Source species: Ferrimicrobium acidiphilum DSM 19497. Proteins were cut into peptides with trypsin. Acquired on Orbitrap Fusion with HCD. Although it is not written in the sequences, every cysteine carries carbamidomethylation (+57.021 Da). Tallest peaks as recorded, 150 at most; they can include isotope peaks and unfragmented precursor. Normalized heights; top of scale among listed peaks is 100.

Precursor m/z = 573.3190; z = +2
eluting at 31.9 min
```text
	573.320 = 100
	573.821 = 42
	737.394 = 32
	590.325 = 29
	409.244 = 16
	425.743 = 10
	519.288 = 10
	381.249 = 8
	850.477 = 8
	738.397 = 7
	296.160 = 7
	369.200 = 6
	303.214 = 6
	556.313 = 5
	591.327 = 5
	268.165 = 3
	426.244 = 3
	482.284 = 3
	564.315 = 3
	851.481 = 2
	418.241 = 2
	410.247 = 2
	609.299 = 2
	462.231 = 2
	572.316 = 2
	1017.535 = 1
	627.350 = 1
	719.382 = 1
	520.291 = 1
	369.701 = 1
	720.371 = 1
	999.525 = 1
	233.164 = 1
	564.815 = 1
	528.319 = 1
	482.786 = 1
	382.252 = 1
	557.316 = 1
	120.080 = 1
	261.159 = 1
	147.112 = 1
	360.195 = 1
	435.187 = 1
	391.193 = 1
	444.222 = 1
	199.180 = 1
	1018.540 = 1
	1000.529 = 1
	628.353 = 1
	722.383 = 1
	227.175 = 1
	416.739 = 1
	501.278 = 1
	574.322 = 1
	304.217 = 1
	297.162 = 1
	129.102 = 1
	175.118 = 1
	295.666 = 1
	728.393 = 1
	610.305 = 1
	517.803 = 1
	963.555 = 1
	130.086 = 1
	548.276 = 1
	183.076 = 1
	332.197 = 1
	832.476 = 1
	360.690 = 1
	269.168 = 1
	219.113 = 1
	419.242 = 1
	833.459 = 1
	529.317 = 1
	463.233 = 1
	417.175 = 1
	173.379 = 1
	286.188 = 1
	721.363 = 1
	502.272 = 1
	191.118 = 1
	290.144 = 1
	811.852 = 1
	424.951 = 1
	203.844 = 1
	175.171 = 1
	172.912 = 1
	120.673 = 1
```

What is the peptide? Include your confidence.
(pyro)-QAILFATDRK, probability 99%

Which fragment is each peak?
147.112	y1
303.214	y2
418.241	y3
519.288	y4
590.325	y5
295.666	y5++
737.394	y6
369.200	y6++
850.477	y7
425.743	y7++
963.555	y8
482.284	y8++
517.803	y9++
183.076	b2
296.160	b3
409.244	b4
556.313	b5
627.350	b6
728.393	b7
999.525	b9
129.102	y1-H2O
130.086	y1-NH3
286.188	y2-NH3
501.278	y4-H2O
719.382	y6-H2O
720.371	y6-NH3
360.195	y6-H2O++
360.690	y6-NH3++
833.459	y7-NH3
416.739	y7-H2O++
268.165	a3
381.249	a4
528.319	a5
564.315	p-H2O++
573.320	p++
191.118	FA-CO internal
199.180	IL-CO internal
219.113	FA internal
227.175	IL internal
233.164	LF-CO internal
261.159	LF internal
332.197	LFA internal
435.187	FATD internal
444.222	ATDR internal
120.080	Imm-F
269.168	a3 isotope
297.162	b3 isotope
304.217	y2 isotope
369.701	y6++ isotope
382.252	a4 isotope
410.247	b4 isotope
419.242	y3 isotope
426.244	y7++ isotope
482.786	y8++ isotope
520.291	y4 isotope
529.317	a5 isotope
557.316	b5 isotope
564.815	p-H2O++ isotope
573.821	p++ isotope
574.322	p++ 2nd isotope
591.327	y5 isotope
628.353	b6 isotope
738.397	y6 isotope
851.481	y7 isotope
1000.529	b9 isotope

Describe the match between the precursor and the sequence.
By calculation the m/z is 573.3193, which means an error of -0.5 ppm.